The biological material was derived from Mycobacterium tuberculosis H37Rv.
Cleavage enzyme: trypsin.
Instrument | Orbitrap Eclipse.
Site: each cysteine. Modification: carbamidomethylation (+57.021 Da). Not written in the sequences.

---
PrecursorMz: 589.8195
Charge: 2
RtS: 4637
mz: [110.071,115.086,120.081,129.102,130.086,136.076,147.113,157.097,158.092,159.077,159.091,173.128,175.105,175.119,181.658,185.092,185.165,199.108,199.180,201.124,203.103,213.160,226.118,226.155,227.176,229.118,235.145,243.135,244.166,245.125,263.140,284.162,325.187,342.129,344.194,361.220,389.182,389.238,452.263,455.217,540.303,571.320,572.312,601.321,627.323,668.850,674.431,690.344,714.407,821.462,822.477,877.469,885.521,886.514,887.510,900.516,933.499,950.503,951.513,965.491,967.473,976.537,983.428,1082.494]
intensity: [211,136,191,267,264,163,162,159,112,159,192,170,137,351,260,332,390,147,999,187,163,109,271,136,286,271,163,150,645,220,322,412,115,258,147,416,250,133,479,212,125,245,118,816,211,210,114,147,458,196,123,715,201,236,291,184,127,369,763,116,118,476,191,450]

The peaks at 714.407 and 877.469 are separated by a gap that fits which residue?
Observed difference: 163.062. Matching residue: tyrosine (Y). Residue mass: 163.063.

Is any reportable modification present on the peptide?
None.

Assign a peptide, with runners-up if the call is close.
TTVYLPDELK
Certainty: 0.99

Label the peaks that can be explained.
147.113 [y1]; 389.238 [y3]; 601.321 [y5]; 714.407 [y6]; 877.469 [y7]; 976.537 [y8]; 203.103 [b2]; 129.102 [y1-H2O]; 130.086 [y1-NH3]; 185.092 [b2-H2O]; 284.162 [b3-H2O]; 175.105 [a2]; 342.129 [internal-PDE]; 455.217 [internal-LPDE]; 136.076 [immonium Y]

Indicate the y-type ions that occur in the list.
y1, y3, y5, y6, y7 and y8.

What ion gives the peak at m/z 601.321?
The peak at m/z 601.321 is assigned to y5, which represents the last 5 residues (PDELK), charge 1+.

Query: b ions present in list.
b2.

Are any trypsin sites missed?
Missed cleavages: none.